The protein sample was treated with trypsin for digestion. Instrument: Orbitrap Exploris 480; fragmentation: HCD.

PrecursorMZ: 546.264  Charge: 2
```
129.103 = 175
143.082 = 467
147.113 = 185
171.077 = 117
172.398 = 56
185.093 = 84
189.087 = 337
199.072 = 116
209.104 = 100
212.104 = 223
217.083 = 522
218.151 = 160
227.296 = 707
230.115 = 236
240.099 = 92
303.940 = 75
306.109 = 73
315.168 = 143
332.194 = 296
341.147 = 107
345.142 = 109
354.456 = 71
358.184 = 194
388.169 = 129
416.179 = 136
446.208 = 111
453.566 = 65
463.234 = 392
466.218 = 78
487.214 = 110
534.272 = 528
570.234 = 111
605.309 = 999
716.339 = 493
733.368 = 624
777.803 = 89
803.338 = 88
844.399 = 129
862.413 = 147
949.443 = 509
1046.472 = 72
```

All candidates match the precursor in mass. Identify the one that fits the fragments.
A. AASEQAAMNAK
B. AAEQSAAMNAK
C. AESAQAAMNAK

Best fit: A
How many b and y ions does each candidate match? 12 for A, 9 for B and 8 for C.

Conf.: 0.90
Fragment assignments: y1 +K 147.113; y2 +A 218.151; y3 +N 332.194; y4 +M 463.234; y5 +A 534.272; y6 +A 605.309; y7 +Q 733.368; y8 +E 862.413; y9 +S 949.443; b2 +AA 143.082; b3 +S 230.115; b5 +EQ 487.214; y1-H2O 129.103; y3-NH3 315.168; y4-NH3 446.208; y7-NH3 716.339; y8-H2O 844.399; y9-H2O²⁺ 466.218; b3-H2O 212.104; b4-H2O 341.147; int SE-CO 189.087; int SE-H2O 199.072; int SE 217.083; int SEQ 345.142; int AAMN 388.169; int ASEQ 416.179